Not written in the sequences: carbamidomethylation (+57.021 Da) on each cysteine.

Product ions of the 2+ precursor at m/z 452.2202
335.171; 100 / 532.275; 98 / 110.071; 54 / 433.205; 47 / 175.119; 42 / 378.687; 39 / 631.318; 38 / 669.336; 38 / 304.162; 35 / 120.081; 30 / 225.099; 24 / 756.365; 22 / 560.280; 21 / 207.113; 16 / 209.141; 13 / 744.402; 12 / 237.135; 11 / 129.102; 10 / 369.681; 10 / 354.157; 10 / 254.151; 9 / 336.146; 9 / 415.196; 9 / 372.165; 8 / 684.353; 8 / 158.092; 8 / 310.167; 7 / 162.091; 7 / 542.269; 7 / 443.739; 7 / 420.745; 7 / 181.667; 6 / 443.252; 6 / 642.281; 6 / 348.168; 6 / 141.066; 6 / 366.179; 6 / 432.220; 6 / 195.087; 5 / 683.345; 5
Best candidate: FSHVEER [99%]
PTMs: none | Molecular formula: C39H58N12O13 | Monoisotopic mass: 902.4246 Da | Matched intensity: 77% | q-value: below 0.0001 | Species: Mycobacterium tuberculosis | Observed mass: 902.426 Da | Order taken from the database: none
Labelled peaks:
110.071	immonium H
120.081	immonium F
158.092	y1-NH3+
175.119	y1+
207.113	a2+
209.141	int. HV-CO
225.099	int. SH
237.135	int. HV
304.162	y2+
335.171	y5++
348.168	int. HVE-H2O
354.157	b3-H2O+
366.179	int. HVE
369.681	y6-H2O++
372.165	b3+
378.687	y6++
415.196	y3-H2O+
433.205	y3+
532.275	y4+
669.336	y5+
756.365	y6+
Apparently also in the isolation window: GTLAQQER, 2+, precursor 451.74. Ions: y3+ 432.220, y4+ 560.280, y5+ 631.318, y6+ 744.402

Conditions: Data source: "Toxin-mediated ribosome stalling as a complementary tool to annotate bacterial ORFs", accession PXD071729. Species of origin: Mycobacterium tuberculosis H37Rv. Enzyme used for proteolysis: trypsin. Source instrument: Orbitrap Eclipse.